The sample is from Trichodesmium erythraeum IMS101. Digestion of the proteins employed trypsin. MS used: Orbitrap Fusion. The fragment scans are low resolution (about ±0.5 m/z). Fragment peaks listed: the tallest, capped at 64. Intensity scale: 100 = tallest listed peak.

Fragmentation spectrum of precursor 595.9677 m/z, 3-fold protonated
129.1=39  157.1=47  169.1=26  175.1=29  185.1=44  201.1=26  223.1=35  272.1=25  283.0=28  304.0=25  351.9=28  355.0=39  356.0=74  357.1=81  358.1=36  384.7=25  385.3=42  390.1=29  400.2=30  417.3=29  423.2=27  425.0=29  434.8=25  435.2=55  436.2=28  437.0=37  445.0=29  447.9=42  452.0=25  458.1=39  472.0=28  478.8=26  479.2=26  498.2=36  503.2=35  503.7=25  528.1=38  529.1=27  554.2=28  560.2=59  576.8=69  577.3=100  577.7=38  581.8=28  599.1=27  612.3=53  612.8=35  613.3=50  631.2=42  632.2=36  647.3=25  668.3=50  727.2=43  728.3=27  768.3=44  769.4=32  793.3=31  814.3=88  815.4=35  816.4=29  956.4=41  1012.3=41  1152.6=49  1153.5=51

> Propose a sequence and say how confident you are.
SPSYQAPVSTHAGINTR, probability 99%

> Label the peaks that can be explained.
157.1 (a2 or y1-H2O); 175.1 (y1); 185.1 (b2); 272.1 (b3); 384.7 (y7 2+); 390.1 (y3); 435.2 (b4 or y8 2+); 478.8 (y9 2+); 503.2 (y4); 528.1 (y10 2+); 560.2 (y5); 577.3 (y11 2+); 612.3 (y12 2+); 631.2 (y6); 768.3 (y7); 956.4 (y9); 1152.6 (y11)

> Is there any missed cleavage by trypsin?
It has none.

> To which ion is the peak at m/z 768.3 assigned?
The ion at m/z 768.3 is y7, corresponding to the last 7 residues (HAGINTR), charge 1+.

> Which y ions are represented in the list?
y1, y3, y4, y5, y6, y7, y9, y10, y11 and y12.